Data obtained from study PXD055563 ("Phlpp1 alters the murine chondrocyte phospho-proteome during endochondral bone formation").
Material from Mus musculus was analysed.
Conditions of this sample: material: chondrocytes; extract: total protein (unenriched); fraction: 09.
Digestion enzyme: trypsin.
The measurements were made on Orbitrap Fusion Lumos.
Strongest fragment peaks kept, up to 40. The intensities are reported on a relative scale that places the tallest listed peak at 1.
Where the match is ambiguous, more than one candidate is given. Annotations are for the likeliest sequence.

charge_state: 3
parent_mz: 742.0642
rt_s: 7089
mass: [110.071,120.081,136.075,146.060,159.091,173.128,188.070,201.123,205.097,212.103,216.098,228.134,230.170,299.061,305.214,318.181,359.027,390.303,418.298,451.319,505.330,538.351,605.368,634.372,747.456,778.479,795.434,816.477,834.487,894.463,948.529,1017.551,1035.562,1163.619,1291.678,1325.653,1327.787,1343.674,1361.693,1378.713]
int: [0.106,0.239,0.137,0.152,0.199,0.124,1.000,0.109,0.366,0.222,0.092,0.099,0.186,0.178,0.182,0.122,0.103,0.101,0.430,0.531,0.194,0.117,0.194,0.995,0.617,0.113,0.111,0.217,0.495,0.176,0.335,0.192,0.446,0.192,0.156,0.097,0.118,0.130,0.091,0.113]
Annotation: 205.097 y1, 318.181 y2, 418.298 b1, 505.330 b2, 634.372 b3, 747.456 b4, 834.487 b5, 948.529 b6, 1035.562 b7, 1163.619 b8, 1291.678 b9, 1378.713 b10, 816.477 b5-H2O, 1017.551 b7-H2O, 1361.693 b10-NH3, 390.303 a1, 173.128 int. LS-CO, 201.123 int. LS, 216.098 int. SQ, 228.134 int. VQ, 159.091 imm(W), 305.214 cleaved tag
Rank 1: [+304.2071]-LSELSNSQQSVQTLSLW
How sure: very strong, 99%
Modifications: a TMTpro tag on the N-terminus | Molecular formula: C91[13C]7H159N23[15N]2O33 | Mass error: +0.0 ppm | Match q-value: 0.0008 | Cleavage: one end was not made by the enzyme | Stretches of unproven order: V11-S15